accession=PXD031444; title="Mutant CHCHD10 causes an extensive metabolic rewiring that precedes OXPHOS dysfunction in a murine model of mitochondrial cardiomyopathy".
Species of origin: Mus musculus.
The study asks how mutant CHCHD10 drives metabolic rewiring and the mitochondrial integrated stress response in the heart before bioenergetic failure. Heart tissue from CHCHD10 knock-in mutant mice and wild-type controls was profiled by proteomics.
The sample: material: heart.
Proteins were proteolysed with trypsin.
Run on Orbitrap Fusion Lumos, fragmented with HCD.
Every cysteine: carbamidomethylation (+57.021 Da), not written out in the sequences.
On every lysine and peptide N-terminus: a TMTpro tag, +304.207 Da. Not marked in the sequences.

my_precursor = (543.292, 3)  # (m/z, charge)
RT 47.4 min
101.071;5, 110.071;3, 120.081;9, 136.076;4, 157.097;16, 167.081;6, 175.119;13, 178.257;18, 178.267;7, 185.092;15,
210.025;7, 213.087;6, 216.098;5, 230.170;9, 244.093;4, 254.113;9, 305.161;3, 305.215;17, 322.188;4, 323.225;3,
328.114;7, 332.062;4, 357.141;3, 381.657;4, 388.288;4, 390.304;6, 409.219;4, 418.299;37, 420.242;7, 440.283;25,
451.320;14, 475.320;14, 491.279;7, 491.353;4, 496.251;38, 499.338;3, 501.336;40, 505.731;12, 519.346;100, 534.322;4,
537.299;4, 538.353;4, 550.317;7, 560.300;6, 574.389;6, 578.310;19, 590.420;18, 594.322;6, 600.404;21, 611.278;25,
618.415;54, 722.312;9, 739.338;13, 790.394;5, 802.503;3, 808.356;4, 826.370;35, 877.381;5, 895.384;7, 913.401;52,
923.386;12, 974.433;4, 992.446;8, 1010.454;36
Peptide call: LTVPSSQN[Deamidated]SSFR
Conf.: 0.99
Mods: deamidation on N8 | Elemental formula: C64[13C]7H115N17[15N]2O24 | Bond coverage: 11 of 11 | Protein match: Basement membrane-specific heparan sulfate proteoglycan core protein (Hspg2, Q05793) | Taxon: Mus musculus | Residues the ladder does not order: none
Fragment matches:
101.071;5 [Imm-Q], 110.071;3 [n/a], 120.081;9 [Imm-F], 136.076;4 [n/a], 157.097;16 [int. PS-CO], 167.081;6 [int. PS-H2O], 175.119;13 [y1], 178.257;18 [n/a], 178.267;7 [n/a], 185.092;15 [int. PS],
210.025;7 [n/a], 213.087;6 [n/a], 216.098;5 [int. SQ], 230.170;9 [n/a], 244.093;4 [int. QN[Deamidated]], 254.113;9 [n/a], 305.161;3 [y2-NH3], 305.215;17 [whole tag], 322.188;4 [y2], 323.225;3 [n/a],
328.114;7 [n/a], 332.062;4 [n/a], 357.141;3 [n/a], 381.657;4 [n/a], 388.288;4 [n/a], 390.304;6 [a1], 409.219;4 [y3], 418.299;37 [b1], 420.242;7 [n/a], 440.283;25 [n/a],
451.320;14 [n/a], 475.320;14 [n/a], 491.279;7 [n/a], 491.353;4 [a2], 496.251;38 [y4], 499.338;3 [n/a], 501.336;40 [b2-H2O], 505.731;12 [y9 2+], 519.346;100 [b2], 534.322;4 [n/a],
537.299;4 [n/a], 538.353;4 [n/a], 550.317;7 [n/a], 560.300;6 [n/a], 574.389;6 [n/a], 578.310;19 [n/a], 590.420;18 [a3], 594.322;6 [n/a], 600.404;21 [b3-H2O], 611.278;25 [y5],
618.415;54 [b3], 722.312;9 [y6-NH3], 739.338;13 [y6], 790.394;5 [n/a], 802.503;3 [b5], 808.356;4 [y7-H2O], 826.370;35 [y7], 877.381;5 [n/a], 895.384;7 [y8-H2O], 913.401;52 [y8],
923.386;12 [n/a], 974.433;4 [n/a], 992.446;8 [y9-H2O], 1010.454;36 [y9]